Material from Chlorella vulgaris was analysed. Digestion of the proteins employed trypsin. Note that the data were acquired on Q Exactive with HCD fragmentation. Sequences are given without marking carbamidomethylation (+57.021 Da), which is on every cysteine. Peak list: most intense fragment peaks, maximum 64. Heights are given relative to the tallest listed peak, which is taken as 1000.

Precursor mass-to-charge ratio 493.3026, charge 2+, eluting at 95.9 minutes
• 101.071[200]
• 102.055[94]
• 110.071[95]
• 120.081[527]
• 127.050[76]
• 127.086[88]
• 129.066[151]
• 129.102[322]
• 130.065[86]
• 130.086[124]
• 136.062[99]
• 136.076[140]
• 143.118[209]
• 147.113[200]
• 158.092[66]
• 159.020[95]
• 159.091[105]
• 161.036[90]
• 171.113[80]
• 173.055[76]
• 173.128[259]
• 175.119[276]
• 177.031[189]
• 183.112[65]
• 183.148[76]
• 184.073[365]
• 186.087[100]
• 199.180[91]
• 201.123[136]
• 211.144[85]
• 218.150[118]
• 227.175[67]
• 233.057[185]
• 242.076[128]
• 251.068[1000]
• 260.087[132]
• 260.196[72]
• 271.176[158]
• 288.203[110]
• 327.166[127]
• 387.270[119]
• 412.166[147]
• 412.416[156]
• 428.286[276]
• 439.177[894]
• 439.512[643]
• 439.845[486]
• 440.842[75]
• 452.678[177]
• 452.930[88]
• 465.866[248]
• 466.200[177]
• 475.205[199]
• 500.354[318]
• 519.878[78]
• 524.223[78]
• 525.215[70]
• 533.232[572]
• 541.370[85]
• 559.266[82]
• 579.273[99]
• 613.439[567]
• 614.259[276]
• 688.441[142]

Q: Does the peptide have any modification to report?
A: None to report.

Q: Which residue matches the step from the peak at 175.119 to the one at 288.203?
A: The observed gap, 113.084, agrees with the residue mass of leucine or isoleucine (L/I), 113.084.

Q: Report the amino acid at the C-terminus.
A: R, arginine.

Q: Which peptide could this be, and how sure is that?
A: {"GDSIILVLR": "90%"}

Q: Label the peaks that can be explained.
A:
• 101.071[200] unassigned
• 102.055[94] unassigned
• 110.071[95] unassigned
• 120.081[527] unassigned
• 127.050[76] unassigned
• 127.086[88] unassigned
• 129.066[151] unassigned
• 129.102[322] unassigned
• 130.065[86] unassigned
• 130.086[124] unassigned
• 136.062[99] unassigned
• 136.076[140] unassigned
• 143.118[209] unassigned
• 147.113[200] unassigned
• 158.092[66] y1-NH3
• 159.020[95] unassigned
• 159.091[105] unassigned
• 161.036[90] unassigned
• 171.113[80] unassigned
• 173.055[76] b2
• 173.128[259] unassigned
• 175.119[276] y1
• 177.031[189] unassigned
• 183.112[65] unassigned
• 183.148[76] unassigned
• 184.073[365] unassigned
• 186.087[100] unassigned
• 199.180[91] unassigned
• 201.123[136] unassigned
• 211.144[85] unassigned
• 218.150[118] unassigned
• 227.175[67] unassigned
• 233.057[185] unassigned
• 242.076[128] b3-H2O
• 251.068[1000] unassigned
• 260.087[132] b3
• 260.196[72] unassigned
• 271.176[158] y2-NH3
• 288.203[110] y2
• 327.166[127] unassigned
• 387.270[119] y3
• 412.166[147] unassigned
• 412.416[156] unassigned
• 428.286[276] unassigned
• 439.177[894] unassigned
• 439.512[643] unassigned
• 439.845[486] unassigned
• 440.842[75] unassigned
• 452.678[177] unassigned
• 452.930[88] unassigned
• 465.866[248] unassigned
• 466.200[177] unassigned
• 475.205[199] unassigned
• 500.354[318] y4
• 519.878[78] unassigned
• 524.223[78] unassigned
• 525.215[70] unassigned
• 533.232[572] unassigned
• 541.370[85] unassigned
• 559.266[82] unassigned
• 579.273[99] unassigned
• 613.439[567] y5
• 614.259[276] unassigned
• 688.441[142] unassigned
Another precursor seems to contribute: AGGLFLPLAK, 2+, precursor 493.80. Ions: b2 = 129.07 | y1 = 147.11 | b3 = 186.09 | y2 = 218.15 | y4 = 428.29 | y5 = 541.37 | y6 = 688.44